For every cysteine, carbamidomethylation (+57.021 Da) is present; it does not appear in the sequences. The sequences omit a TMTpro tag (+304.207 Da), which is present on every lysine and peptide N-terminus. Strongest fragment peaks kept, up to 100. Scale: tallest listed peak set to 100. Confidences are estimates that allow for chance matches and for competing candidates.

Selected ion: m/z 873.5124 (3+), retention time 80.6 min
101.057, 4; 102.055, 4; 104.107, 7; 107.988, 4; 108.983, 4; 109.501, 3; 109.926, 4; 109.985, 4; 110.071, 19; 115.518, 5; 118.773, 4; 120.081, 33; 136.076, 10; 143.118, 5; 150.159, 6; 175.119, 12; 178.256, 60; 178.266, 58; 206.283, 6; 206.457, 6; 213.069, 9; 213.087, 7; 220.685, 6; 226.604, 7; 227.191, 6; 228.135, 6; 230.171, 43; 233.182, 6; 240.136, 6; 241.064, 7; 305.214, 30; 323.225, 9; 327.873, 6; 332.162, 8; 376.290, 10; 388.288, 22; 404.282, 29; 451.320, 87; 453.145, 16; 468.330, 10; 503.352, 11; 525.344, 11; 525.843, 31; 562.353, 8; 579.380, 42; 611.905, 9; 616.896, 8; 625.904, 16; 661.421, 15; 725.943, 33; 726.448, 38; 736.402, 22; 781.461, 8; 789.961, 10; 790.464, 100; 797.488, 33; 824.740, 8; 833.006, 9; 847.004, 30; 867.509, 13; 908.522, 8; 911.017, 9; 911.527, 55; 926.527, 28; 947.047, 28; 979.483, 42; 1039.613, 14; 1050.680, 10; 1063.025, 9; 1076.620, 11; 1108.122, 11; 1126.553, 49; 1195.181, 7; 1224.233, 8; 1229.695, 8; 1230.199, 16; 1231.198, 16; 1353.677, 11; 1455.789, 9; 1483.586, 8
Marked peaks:
| m/z | ion |
|---|---|
| 451.320 | y1 |
| 579.380 | y2 |
| 726.448 | y3 |
| 797.488 | y4 |
| 926.527 | y5 |
| 1039.613 | y6 |
| 1108.122 | y14 2+ |
| 404.282 | b1 |
| 503.352 | b2 |
| 468.330 | b3 2+ |
| 1050.680 | b4 |
| 525.843 | b4 2+ |
| 625.904 | b6 2+ |
| 661.421 | b7 2+ |
| 725.943 | b8 2+ |
| 790.464 | b9 2+ |
| 847.004 | b10 2+ |
| 911.527 | b11 2+ |
| 947.047 | b12 2+ |
| 562.353 | y2-NH3 |
| 908.522 | y5-H2O |
| 616.896 | b6-H2O 2+ |
| 781.461 | b9-H2O 2+ |
| 376.290 | a1 |
| 867.509 | prec-H2O 3+ |
| 102.055 | imm(E) |
| 120.081 | imm(F) |
| 305.214 | tag ion |
Top candidate: VVKDLSAEELEAFQK
Match confidence: 99%
PTMs: only the fixed ones
Elemental formula: C100[13C]21H199N21[15N]6O35
Calculated mass: 2617.5149 Da
Matched intensity: 53%
Stretches of unproven order: L5-S6

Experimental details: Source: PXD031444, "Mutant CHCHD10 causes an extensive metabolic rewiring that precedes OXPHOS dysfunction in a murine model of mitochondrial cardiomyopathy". Source organism: Mus musculus. Conditions of this sample: material: heart. The digesting enzyme was trypsin. Data were collected with HCD fragmentation on Orbitrap Fusion Lumos.